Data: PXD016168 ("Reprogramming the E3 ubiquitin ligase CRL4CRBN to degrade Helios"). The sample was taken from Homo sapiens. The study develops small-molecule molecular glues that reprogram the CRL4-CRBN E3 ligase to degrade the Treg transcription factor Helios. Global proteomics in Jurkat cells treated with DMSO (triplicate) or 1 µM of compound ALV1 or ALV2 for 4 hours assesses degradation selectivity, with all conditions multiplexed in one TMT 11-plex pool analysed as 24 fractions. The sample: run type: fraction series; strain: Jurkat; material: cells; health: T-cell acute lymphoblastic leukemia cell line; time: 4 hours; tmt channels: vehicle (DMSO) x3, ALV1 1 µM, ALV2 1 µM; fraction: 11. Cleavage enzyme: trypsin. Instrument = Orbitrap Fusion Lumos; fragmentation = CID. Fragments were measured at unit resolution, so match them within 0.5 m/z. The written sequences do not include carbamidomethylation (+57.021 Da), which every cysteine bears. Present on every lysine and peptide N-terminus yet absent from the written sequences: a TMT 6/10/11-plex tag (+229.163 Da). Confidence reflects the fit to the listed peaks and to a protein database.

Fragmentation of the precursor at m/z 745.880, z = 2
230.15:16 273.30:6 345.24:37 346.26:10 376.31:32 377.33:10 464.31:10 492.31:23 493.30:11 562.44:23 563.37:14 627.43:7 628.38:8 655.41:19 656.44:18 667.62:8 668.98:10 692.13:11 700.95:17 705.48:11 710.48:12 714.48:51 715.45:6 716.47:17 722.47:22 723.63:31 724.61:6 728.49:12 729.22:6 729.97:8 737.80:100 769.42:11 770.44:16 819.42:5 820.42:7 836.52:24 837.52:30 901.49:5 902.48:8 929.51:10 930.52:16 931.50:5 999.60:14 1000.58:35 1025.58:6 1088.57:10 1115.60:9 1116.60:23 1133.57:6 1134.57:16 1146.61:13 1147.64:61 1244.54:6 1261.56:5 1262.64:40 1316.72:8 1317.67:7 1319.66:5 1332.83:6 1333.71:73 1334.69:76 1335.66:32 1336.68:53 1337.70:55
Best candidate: DFYNCWK, probability 99%
Modified residues: only the fixed ones; Monoisotopic mass: 1489.7430 Da; Cleavages seen: 6 of 6; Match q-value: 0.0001; From protein: DENN domain-containing protein 3 (DENND3, A2RUS2); Location: 691-697; Organism: Homo sapiens; Observed mass: 1489.745 Da
Peak labels:
230.15 16 ?
273.30 6 ?
345.24 37 b1
346.26 10 ?
376.31 32 y1
377.33 10 y1 M+1
464.31 10 a2
492.31 23 b2
493.30 11 ?
562.44 23 y2
563.37 14 ?
627.43 7 a3
628.38 8 ?
655.41 19 b3
656.44 18 ?
667.62 8 ?
668.98 10 ?
692.13 11 ?
700.95 17 ?
705.48 11 y3-NH3
710.48 12 ?
714.48 51 ?
715.45 6 ?
716.47 17 ?
722.47 22 y3
723.63 31 ?
724.61 6 ?
728.49 12 ?
729.22 6 ?
729.97 8 ?
737.80 100 parent-NH3 2+
769.42 11 b4
770.44 16 ?
819.42 5 y4-NH3
820.42 7 ?
836.52 24 y4
837.52 30 ?
901.49 5 a5
902.48 8 ?
929.51 10 b5
930.52 16 ?
931.50 5 ?
999.60 14 y5
1000.58 35 ?
1025.58 6 ?
1088.57 10 ?
1115.60 9 b6
1116.60 23 ?
1133.57 6 ?
1134.57 16 ?
1146.61 13 y6
1147.64 61 ?
1244.54 6 ?
1261.56 5 ?
1262.64 40 ?
1316.72 8 ?
1317.67 7 ?
1319.66 5 ?
1332.83 6 ?
1333.71 73 ?
1334.69 76 ?
1335.66 32 ?
1336.68 53 ?
1337.70 55 ?